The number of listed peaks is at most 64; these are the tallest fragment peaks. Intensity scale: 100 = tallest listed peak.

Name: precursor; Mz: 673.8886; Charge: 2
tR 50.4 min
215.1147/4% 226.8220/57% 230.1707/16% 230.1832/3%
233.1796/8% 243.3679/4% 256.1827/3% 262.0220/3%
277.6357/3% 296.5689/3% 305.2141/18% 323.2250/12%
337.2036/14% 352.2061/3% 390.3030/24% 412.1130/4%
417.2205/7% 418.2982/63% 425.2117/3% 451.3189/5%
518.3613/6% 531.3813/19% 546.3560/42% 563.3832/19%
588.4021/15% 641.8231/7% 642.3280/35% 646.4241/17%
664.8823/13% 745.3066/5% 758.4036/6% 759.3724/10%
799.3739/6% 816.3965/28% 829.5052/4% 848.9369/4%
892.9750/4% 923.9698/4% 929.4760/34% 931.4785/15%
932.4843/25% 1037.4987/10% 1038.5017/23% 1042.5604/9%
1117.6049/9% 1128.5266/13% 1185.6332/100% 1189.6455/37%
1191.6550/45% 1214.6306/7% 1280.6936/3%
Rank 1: (tmtpro)-LLGPGSTGQGR (secure, 99%)
Mods: a TMTpro tag on the N-terminus
Chemical formula: C51[13C]7H100N16[15N]2O18
Calculated monoisotopic mass: 1345.7639 Da
Mass error: -0.9 ppm
Intensity explained: 29%
Backbone bonds with an ion: 5 of 10
Protein match: Hydrolase, haloacid dehalogenase-like family (Bd2040, Q6MLH1)
Location: 227-237
Taxon: Bdellovibrio bacteriovorus
Ions assigned: y2-NH3 (215.11) | whole tag (305.21) | a1 (390.30) | y4 (417.22) | b1 (418.30) | b2 (531.38) | b3 (588.40) | parent-H2O^2 (664.88) | y8 (759.37) | y9-NH3 (799.37) | y9 (816.40) | b6 (829.51) | y10 (929.48)

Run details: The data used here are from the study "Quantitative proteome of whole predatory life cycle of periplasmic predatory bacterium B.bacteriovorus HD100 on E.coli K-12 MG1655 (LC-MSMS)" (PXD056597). Taxonomy: Bdellovibrio bacteriovorus HD100. The digesting enzyme was trypsin. Instrument | Orbitrap Fusion Lumos.